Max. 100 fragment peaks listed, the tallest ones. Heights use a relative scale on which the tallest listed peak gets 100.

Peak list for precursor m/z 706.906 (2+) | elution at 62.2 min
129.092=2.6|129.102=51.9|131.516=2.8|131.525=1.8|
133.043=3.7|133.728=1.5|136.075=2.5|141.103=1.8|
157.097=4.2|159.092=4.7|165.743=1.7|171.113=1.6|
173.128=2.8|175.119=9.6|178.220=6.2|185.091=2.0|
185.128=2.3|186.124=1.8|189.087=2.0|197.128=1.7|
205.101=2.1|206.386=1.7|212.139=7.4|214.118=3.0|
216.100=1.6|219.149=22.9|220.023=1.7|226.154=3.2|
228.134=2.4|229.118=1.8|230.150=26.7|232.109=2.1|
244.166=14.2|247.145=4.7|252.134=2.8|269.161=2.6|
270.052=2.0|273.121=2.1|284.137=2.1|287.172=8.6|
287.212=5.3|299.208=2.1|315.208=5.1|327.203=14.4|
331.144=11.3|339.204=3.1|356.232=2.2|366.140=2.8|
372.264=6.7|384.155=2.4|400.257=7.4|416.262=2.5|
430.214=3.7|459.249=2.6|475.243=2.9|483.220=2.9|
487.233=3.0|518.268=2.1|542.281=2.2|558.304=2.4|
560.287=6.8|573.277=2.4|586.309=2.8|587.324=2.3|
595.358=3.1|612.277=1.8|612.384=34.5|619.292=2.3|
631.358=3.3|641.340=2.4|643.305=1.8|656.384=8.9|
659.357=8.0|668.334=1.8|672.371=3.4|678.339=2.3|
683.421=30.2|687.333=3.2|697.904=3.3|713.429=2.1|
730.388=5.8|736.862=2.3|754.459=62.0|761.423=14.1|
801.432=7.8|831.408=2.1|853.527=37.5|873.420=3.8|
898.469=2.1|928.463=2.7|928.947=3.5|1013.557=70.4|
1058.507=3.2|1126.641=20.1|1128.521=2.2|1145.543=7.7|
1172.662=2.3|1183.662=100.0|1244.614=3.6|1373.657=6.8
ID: TKGLC[Carbamidomethyl]VAAPVQLR, 0.99
Formula: C61H109N19O17S
Calculated mass: 1411.7970 Da
Share of listed intensity explained: 64%
Backbone bonds with an ion: 10 of 12
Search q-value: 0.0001
Fragment assignments:
mz,ion
1183.662,y11
1013.557,y9
754.459,y7
853.527,y8
612.384,y5
683.421,y6
230.150,b2
1126.641,y10
331.144,internal GLC[Carbamidomethyl]
175.119,y1
656.384,y12(2+)
287.172,b3
659.357,b6
801.432,b8
212.139,b2-H2O
400.257,b4
560.287,b5
372.264,a4
730.388,b7
133.043,C(cam) immonium
430.214,internal GLC[Carbamidomethyl]V
631.358,a6
697.904,precursor-H2O(2+)
595.358,y5-NH3
339.204,internal VAAP
269.161,b3-H2O
416.262,y3
228.134,internal VQ
641.340,b6-H2O
542.281,b5-H2O
299.208,internal KGL
186.124,internal KG
197.128,internal PV
171.113,internal GL

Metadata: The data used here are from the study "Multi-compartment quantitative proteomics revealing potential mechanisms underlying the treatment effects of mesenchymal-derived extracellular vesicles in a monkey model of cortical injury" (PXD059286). Biological source: Macaca mulatta. Experimental condition: material: depleted plasma; health: cortical injury of primary motor cortex; time: 14 days after injury (before second infusion). Protease: trypsin. Instrument and fragmentation method: Orbitrap Fusion Lumos, HCD.